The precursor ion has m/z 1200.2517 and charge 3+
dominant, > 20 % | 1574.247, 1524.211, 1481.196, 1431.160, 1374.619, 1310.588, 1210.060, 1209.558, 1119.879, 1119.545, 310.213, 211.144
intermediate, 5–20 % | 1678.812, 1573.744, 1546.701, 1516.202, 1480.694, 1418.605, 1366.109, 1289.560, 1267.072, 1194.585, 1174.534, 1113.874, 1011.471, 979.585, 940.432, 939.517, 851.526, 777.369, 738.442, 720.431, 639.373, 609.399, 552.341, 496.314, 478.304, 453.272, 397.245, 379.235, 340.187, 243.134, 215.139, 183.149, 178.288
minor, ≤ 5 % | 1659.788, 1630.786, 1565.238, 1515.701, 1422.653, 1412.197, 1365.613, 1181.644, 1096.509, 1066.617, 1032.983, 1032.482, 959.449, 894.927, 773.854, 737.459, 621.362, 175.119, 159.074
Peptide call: LEPIVSVLQSDPEQFEQLKEDYAYSQQMQR
Probability correct: 99%
Calculated monoisotopic mass: 3597.7297 Da
Matched intensity: 94%
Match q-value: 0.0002
Source protein: Chromosome partition protein MukB (mukB, Q8XDG0)
Residues: 922-951
Protein's organism: Escherichia coli
Order not shown by the fragments: L1-E2, P12-E13, F15-Q17, S25-Q29
Interpreted peaks: 1119.879 = y28+++ M+1, 1210.060 = y19++ M+1, 1209.558 = y19++, 1431.160 = y23++, 1524.211 = y25++, 1119.545 = y28+++, 1574.247 = y26++ M+1, 1310.588 = y21++, 1374.619 = y22++, 211.144 = internal-PI, 1481.196 = y24++ M+1, 310.213 = internal-PIV, 183.149 = internal-PI-CO, 1366.109 = y22-NH3++, 1267.072 = y20++, 720.431 = b7-H2O, 552.341 = b5, 1573.744 = y26++, 1194.585 = parent-NH3+++, 738.442 = b7, 851.526 = b8, 243.134 = b2, 1480.694 = y24++, 1174.534 = y9, 1418.605 = y11, 979.585 = b9, 453.272 = b4, 777.369 = y6, 639.373 = b6, 1011.471 = y8, 940.432 = y7, 1289.560 = y10, 1678.812 = y28++, 1546.701 = y12, 397.245 = internal-PIVS, 340.187 = b3, 1516.202 = y25-NH3++ M+1, 215.139 = a2, 609.399 = internal-PIVSVL, 496.314 = internal-PIVSV, 1422.653 = y23-NH3++, 1032.983 = y16++ M+1, 1181.644 = b11, 621.362 = b6-H2O, 175.119 = y1, 1066.617 = b10, 773.854 = y12++, 1659.788 = y13, 1365.613 = y22-H2O++, 1096.509 = y17++, 1515.701 = y25-NH3++, 1032.482 = y16++, 1565.238 = y26-NH3++

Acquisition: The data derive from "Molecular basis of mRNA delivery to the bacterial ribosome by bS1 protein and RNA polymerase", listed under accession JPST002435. Organism of origin: Escherichia coli. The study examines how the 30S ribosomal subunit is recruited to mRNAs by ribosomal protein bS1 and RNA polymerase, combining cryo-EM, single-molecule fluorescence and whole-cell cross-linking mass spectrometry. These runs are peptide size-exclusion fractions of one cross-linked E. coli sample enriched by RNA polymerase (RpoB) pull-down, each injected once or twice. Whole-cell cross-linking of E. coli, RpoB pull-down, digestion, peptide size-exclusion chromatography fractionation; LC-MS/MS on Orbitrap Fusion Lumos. Experimental condition: fraction: peptide SEC fraction 6. Digestion protease: trypsin. The instrument in this experiment was Orbitrap Fusion Lumos; ions were fragmented by HCD.